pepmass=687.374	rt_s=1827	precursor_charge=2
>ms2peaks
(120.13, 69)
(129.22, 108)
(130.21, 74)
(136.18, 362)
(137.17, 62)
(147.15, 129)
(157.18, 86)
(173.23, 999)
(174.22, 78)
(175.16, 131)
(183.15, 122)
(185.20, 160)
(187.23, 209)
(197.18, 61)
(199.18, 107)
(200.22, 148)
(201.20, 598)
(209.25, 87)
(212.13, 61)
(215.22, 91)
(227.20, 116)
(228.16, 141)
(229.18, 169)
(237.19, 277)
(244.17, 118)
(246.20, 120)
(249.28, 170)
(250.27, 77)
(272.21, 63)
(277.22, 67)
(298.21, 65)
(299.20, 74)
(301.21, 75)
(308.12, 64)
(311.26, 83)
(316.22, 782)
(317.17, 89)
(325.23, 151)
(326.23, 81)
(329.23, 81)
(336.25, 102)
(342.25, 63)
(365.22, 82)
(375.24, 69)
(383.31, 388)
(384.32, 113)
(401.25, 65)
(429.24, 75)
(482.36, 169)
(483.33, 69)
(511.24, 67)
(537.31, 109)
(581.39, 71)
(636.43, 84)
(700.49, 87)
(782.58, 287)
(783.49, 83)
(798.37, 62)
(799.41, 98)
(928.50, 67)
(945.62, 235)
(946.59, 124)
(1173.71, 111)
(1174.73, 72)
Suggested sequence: SLDLYSNVVHVK [99%]
Modifications: none; From protein: Isocitrate dehydrogenase [NAD] subunit, mitochondrial (LOC552128, A0A7M7TFZ8); Position in protein: 128-139; Neutral mass: 1372.733 Da
Fragment assignments:
129.22: y1-H2O
136.18: Imm-Y
147.15: y1
173.23: a2
183.15: b2-H2O
201.20: b2
228.16: y2-H2O
229.18: y2-NH3
246.20: y2
298.21: b3-H2O
299.20: b3-NH3
316.22: b3
365.22: y3-H2O
383.31: y3
384.32: y3 isotope
401.25: a4
429.24: b4
482.36: y4
483.33: y4 isotope
581.39: y5
782.58: y7
783.49: y7 isotope
928.50: y8-NH3
945.62: y8
946.59: y8 isotope
1173.71: y10
1174.73: y10 isotope

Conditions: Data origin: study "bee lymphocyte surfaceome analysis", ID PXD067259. Species sampled: Apis mellifera. Protease: trypsin. Acquired on Orbitrap Exploris 240 with HCD. Fragment tolerance: 0.5 m/z.